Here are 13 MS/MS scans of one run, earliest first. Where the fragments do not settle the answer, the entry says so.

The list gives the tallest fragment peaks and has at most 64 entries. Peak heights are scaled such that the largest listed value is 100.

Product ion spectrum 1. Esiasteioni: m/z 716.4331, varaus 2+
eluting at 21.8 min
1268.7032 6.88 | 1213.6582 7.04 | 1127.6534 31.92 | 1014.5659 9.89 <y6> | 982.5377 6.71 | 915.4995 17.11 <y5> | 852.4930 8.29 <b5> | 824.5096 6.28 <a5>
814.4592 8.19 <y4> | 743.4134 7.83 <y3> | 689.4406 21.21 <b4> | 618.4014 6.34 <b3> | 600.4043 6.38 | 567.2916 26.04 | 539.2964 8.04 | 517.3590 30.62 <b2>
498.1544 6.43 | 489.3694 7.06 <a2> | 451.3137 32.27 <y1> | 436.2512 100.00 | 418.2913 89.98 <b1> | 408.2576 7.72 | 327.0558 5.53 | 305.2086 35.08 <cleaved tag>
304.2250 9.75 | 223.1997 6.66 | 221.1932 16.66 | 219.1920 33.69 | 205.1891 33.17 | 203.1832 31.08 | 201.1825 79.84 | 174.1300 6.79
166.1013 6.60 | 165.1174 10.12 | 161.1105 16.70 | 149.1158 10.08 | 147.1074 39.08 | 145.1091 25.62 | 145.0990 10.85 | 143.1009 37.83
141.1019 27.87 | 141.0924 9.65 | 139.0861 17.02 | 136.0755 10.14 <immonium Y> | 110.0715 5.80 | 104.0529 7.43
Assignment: (itraq8)-LVTAYEK(itraq8), probability 0.80
Observed mass: 1430.852 Da

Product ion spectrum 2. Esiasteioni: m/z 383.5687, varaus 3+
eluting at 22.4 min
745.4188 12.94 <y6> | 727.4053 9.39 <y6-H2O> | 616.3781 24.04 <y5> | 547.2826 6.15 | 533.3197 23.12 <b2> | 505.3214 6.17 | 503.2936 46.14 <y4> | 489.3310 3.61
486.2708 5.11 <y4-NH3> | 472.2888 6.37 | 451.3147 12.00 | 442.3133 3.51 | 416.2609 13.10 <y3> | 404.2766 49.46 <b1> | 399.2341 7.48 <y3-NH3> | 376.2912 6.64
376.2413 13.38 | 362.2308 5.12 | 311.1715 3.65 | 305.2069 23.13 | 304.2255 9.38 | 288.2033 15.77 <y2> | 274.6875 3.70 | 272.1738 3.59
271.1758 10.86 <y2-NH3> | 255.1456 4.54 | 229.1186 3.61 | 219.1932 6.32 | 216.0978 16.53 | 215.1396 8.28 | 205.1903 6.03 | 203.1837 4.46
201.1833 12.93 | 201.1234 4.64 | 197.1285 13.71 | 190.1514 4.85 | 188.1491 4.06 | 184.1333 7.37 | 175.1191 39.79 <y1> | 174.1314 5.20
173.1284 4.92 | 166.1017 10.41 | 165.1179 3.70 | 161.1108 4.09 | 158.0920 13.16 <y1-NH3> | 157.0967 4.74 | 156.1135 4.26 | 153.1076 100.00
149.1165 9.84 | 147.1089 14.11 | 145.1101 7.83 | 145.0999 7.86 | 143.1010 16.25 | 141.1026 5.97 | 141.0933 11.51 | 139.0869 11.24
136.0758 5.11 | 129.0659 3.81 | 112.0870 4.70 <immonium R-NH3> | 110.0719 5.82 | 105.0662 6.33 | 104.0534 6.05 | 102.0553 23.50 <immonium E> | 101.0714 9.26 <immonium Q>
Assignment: (itraq8)-VELSQLR, probability 0.98
Share of listed intensity explained: 40%
Observed mass: 1147.684 Da

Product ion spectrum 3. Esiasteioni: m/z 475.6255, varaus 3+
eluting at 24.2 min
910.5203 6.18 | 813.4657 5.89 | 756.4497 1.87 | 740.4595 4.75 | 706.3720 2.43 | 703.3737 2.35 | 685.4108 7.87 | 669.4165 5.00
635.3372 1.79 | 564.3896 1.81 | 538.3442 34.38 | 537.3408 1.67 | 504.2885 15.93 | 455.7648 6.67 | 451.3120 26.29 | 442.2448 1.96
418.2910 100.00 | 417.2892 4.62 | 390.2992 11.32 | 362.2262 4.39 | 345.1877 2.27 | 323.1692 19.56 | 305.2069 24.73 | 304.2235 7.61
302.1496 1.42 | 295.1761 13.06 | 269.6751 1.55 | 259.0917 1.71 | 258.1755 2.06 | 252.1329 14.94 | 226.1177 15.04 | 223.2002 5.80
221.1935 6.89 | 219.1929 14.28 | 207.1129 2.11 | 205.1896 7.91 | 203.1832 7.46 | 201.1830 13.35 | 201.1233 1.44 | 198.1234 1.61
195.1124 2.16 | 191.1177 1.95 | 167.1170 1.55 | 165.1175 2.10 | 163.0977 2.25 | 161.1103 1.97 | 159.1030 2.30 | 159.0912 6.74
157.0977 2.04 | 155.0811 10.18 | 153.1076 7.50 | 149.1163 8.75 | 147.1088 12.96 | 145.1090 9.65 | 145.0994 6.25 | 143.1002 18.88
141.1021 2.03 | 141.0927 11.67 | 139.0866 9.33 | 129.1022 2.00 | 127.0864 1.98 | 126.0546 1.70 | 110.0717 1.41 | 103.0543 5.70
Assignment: unidentified
Observed mass: 1423.855 Da

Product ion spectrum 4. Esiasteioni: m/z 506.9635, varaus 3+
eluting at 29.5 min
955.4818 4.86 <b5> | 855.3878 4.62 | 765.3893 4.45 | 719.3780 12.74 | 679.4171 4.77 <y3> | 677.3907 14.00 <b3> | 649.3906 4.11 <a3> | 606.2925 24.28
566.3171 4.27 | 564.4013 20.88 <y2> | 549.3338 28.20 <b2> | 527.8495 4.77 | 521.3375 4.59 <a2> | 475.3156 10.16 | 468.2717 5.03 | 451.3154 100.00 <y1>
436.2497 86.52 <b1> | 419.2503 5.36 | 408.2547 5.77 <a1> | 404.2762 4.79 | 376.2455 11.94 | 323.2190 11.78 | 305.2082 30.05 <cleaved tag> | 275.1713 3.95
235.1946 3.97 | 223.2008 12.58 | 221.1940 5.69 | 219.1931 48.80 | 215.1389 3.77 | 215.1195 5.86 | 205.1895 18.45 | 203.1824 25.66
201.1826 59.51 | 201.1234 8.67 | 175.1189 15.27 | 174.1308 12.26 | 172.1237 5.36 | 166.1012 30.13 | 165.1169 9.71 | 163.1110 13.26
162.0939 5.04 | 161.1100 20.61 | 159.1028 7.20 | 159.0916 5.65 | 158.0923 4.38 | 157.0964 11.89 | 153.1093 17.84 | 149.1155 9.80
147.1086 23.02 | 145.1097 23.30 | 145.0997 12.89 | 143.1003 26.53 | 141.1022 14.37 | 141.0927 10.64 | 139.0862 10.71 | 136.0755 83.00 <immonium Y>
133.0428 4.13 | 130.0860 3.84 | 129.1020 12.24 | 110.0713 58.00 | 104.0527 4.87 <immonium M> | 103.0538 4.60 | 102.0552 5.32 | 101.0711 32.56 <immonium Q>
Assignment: (itraq8)-MIQYDIK(itraq8), probability 0.90
Share of listed intensity explained: 38%
Observed mass: 1517.869 Da

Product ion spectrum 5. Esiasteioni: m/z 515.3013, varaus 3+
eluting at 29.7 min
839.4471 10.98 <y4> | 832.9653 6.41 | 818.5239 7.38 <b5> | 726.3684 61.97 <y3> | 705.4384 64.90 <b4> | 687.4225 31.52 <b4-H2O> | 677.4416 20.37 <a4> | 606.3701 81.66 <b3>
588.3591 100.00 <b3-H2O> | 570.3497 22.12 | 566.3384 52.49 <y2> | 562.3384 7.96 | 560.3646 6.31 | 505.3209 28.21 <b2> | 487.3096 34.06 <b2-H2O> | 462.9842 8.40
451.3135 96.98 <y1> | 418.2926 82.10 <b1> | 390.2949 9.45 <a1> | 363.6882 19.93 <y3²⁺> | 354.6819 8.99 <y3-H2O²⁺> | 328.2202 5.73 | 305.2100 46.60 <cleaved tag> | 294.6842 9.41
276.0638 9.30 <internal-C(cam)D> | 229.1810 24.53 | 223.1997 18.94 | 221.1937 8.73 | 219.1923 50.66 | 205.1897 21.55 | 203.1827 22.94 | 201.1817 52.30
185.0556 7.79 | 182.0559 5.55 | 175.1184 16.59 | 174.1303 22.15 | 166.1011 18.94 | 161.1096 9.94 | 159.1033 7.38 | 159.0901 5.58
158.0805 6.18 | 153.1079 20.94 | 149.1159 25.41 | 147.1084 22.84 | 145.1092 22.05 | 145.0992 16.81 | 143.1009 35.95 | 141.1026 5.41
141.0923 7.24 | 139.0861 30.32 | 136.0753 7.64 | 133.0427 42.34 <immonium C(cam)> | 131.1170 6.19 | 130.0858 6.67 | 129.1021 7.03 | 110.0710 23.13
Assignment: (itraq8)-ISTVIC(cam)DK(itraq8), probability 0.98
Share of listed intensity explained: 57%
Observed mass: 1542.882 Da

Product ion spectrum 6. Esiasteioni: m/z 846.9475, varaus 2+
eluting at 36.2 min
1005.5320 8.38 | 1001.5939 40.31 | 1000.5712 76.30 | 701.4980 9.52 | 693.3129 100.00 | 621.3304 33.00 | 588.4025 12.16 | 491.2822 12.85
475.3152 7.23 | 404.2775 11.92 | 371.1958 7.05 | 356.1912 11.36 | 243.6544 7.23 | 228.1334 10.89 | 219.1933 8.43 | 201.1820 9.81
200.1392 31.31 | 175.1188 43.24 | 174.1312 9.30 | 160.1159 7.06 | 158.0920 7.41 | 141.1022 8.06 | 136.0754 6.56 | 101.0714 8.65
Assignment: unknown
Observed mass: 1691.880 Da

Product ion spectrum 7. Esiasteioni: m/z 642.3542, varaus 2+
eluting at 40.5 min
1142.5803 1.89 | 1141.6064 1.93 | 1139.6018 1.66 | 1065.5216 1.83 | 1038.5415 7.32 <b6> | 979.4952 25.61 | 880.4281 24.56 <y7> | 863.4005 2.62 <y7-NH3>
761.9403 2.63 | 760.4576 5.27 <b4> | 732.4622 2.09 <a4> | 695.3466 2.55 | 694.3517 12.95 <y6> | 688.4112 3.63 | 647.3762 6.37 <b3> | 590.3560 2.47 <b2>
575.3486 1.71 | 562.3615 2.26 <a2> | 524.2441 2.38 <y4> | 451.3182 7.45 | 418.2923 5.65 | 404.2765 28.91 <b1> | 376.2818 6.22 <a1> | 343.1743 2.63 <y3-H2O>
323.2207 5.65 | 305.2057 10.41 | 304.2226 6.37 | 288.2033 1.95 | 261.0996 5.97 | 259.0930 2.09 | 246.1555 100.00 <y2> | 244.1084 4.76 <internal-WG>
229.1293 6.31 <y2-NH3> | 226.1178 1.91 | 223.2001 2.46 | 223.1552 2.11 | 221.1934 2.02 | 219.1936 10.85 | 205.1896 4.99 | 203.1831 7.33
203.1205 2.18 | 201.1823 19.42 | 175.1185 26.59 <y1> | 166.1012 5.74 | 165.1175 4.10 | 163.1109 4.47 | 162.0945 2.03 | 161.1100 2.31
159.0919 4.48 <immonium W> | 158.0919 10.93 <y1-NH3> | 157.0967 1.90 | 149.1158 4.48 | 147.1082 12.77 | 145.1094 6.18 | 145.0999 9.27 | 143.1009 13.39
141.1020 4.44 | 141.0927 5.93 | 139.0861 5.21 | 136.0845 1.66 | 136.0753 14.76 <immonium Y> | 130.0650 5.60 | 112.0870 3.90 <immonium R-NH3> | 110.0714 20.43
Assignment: (itraq8)-VWGIYDAR, probability 0.75
Observed mass: 1282.694 Da

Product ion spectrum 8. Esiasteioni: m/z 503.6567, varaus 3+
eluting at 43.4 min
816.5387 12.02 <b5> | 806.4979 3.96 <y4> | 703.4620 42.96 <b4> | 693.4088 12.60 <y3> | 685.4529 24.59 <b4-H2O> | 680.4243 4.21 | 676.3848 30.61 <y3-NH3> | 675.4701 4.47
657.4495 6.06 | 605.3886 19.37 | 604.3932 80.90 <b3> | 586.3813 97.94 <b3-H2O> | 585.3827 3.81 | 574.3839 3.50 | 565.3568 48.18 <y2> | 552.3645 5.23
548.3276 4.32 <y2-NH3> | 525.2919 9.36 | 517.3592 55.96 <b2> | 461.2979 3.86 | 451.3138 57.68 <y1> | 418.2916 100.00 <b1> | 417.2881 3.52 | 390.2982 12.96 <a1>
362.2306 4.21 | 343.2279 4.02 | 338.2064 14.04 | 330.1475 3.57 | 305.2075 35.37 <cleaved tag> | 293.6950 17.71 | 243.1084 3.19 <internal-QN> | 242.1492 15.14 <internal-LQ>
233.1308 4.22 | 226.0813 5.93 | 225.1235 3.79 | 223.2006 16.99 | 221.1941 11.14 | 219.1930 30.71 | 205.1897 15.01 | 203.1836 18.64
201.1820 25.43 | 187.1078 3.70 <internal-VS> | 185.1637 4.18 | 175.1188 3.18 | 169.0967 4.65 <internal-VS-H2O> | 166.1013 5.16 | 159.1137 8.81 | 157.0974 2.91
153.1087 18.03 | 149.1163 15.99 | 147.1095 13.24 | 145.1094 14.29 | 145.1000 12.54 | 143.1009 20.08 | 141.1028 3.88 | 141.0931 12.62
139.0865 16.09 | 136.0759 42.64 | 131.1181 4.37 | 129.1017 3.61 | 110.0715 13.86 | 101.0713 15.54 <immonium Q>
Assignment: (itraq8)-LVSVLQNK(itraq8), probability 0.98
Share of listed intensity explained: 59%
Observed mass: 1507.948 Da

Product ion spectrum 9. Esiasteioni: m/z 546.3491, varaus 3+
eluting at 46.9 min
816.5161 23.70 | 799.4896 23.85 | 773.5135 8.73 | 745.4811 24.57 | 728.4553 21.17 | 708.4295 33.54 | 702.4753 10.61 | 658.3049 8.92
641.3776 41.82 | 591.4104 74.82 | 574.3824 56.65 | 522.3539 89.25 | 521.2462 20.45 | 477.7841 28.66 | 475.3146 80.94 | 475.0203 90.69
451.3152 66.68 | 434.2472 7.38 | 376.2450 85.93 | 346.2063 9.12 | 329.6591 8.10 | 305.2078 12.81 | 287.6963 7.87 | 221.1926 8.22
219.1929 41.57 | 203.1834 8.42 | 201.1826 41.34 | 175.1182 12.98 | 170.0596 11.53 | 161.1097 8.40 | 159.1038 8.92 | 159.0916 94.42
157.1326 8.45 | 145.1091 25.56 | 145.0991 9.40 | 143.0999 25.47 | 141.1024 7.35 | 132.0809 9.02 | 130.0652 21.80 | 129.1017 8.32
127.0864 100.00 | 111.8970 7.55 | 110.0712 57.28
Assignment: not identified
Observed mass: 1636.025 Da

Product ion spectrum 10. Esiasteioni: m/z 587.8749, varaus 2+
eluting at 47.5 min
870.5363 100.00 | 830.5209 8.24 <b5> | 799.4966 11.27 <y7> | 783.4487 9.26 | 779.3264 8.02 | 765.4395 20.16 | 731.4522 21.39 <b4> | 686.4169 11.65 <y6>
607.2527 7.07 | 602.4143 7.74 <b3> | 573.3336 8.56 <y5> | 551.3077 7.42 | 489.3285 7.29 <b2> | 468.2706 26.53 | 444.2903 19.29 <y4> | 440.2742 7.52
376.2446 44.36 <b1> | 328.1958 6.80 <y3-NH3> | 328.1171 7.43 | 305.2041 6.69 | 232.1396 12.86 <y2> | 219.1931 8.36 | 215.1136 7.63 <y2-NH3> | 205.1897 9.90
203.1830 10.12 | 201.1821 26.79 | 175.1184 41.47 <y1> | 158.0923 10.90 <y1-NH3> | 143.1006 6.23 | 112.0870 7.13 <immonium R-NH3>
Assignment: (itraq8)-ALLEVLGR, probability 0.95
Share of listed intensity explained: 46%
Observed mass: 1173.735 Da

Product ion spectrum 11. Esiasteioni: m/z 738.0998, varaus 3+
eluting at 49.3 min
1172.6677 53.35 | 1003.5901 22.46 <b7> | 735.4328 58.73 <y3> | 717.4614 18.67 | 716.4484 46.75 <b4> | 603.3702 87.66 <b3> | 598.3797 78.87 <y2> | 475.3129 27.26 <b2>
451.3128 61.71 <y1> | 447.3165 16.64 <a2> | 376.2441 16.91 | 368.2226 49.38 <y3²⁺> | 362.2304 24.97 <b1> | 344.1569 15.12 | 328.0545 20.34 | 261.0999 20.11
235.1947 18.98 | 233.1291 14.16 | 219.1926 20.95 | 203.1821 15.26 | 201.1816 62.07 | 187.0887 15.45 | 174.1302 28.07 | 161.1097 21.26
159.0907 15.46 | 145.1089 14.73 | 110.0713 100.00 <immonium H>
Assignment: (itraq8)-GIQIVTSPYTIHFK(itraq8), probability 0.95
Share of listed intensity explained: 61%
Observed mass: 2211.278 Da

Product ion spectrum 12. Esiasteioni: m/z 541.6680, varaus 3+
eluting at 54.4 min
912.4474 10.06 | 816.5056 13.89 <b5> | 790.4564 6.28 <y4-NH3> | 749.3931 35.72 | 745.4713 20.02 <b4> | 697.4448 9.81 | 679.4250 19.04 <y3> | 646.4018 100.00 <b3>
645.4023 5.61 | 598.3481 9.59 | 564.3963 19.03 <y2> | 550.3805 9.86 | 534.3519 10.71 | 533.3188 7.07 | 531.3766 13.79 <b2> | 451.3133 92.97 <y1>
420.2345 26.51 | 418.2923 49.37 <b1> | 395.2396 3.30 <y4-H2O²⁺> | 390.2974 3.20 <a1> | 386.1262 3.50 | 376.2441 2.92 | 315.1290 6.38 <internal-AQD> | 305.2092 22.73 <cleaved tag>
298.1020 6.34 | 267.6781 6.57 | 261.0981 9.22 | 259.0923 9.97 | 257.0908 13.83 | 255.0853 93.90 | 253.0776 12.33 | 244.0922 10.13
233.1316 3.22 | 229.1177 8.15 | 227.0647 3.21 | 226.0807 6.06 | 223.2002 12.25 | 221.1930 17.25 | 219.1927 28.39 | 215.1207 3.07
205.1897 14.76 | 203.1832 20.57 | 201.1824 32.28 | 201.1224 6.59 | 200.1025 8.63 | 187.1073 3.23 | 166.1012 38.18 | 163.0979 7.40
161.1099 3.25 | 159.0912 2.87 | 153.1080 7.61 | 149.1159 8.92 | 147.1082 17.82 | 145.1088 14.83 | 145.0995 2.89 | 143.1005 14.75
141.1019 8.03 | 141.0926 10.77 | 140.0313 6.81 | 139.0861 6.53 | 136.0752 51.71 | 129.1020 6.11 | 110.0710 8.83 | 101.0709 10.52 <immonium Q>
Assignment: (itraq8)-ILDVAQDLK(itraq8), probability 0.98
Share of listed intensity explained: 36%
Observed mass: 1621.982 Da

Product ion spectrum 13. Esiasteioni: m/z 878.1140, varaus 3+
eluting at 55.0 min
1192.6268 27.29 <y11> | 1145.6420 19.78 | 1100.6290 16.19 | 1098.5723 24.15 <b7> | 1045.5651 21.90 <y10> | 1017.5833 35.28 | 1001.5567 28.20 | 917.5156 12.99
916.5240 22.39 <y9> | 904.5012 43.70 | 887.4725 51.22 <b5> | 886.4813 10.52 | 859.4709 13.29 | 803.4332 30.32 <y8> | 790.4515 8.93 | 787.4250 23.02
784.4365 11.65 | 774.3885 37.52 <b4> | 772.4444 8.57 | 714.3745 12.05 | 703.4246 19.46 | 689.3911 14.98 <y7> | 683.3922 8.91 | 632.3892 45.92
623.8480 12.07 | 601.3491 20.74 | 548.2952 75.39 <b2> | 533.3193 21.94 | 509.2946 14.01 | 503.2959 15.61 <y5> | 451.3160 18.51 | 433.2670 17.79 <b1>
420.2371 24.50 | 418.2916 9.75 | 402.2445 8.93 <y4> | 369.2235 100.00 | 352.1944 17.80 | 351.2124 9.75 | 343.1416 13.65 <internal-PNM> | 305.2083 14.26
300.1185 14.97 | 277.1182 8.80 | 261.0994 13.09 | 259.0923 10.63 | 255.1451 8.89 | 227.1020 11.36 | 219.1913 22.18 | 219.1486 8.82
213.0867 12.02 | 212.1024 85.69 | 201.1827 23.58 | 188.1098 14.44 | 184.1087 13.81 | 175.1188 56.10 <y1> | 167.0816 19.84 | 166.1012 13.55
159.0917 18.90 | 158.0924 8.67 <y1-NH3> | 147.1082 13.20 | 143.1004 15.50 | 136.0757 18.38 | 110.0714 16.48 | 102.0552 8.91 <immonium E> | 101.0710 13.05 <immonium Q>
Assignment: (itraq8)-QDPELPNPNMFEINSVTGGIR, probability 0.99
Share of listed intensity explained: 32%
Observed mass: 2631.320 Da

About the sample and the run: Proteins were digested with trypsin. Instrument: Q Exactive.